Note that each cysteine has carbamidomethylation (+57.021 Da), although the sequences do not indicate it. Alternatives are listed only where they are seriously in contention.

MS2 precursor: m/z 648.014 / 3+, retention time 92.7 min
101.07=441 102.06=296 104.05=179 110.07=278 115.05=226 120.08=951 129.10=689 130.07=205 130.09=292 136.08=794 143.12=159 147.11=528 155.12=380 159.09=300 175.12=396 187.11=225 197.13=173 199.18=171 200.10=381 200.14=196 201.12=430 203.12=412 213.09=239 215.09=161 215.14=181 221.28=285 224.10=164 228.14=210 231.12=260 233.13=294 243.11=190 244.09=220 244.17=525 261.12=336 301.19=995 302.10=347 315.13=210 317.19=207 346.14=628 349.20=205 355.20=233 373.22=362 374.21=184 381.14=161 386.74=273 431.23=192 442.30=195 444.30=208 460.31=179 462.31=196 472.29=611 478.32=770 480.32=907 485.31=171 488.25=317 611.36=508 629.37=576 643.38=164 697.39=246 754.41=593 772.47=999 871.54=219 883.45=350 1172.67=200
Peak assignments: y1 +K 147.11; y3 +PG 301.19; y7 772.47; y7 2+ 386.74; y8 +V 871.54; y11 +SDV 1172.67; y12 2+ +L 643.38; b1 +[Carbamyl]-A 115.05; b2 +Q 243.11; y1-H2O 129.10; y1-NH3 130.09; y2-NH3 187.11; int(DEG) 302.10; int(PFK) 373.22; int(VPFK) 472.29; imm Q 101.07; imm E 102.06; imm F 120.08
Interpretation: [Carbamyl]-AQDEGLLSDVVPFKVPGK
Conf.: 90%
Modified residues: carbamylation on the N-terminus; Formula: C87H140N22O28; Calculated monoisotopic mass: 1941.0207 Da; Bonds covered: 8 of 17; Protein match: Trifunctional enzyme subunit beta, mitochondrial (HADHB, P55084); Location: 255-272; Taxon: Homo sapiens

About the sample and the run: The biological source of the sample is Homo sapiens. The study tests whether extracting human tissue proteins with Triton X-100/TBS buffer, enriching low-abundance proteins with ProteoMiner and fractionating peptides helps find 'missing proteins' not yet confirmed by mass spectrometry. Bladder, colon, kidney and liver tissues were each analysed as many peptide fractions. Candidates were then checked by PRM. Sample conditions: material: bladder tissue; method: LC-MS/MS, Q Exactive HF. The proteins underwent trypsin digestion. How were the ions fragmented? By HCD.